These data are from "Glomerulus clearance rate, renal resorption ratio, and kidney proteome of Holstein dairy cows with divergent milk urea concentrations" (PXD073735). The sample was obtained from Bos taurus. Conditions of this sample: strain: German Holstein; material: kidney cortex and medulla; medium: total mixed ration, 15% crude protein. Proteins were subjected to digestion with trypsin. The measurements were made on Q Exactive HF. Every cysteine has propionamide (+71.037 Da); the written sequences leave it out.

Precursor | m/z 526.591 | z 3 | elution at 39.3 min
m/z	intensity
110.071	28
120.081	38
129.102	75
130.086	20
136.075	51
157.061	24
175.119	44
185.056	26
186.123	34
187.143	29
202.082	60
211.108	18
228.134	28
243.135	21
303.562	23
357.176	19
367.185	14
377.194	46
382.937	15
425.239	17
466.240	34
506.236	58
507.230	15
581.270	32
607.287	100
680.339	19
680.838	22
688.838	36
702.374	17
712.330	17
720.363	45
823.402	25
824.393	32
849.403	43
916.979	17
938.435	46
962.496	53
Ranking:
- SNNDGKLELTEMAR, 99%
Modifications: none
Elemental formula: C63H108N20O25S
Cleavages seen: 8 of 13
From protein: Calbindin (CALB1, P04467)
Position in protein: 156-169
Species: Bos taurus
Precursor neutral mass: 1576.751 Da
Peptide ends: one end was not made by the enzyme
Order not shown by the fragments: S1-N2, N3-K6, M12-A13
Marked peaks:
- 175.119: y1
- 377.194: y3
- 506.236: y4
- 607.287: y5
- 720.363: y6
- 849.403: y7
- 962.496: y8
- 688.838: y12^2
- 202.082: b2
- 702.374: y6-H2O
- 680.339: y12-NH3^2
- 185.056: b2-NH3
- 712.330: b7-NH3
- 186.123: internal GK
- 243.135: internal LE
- 680.838: y12-NH3^2 M+1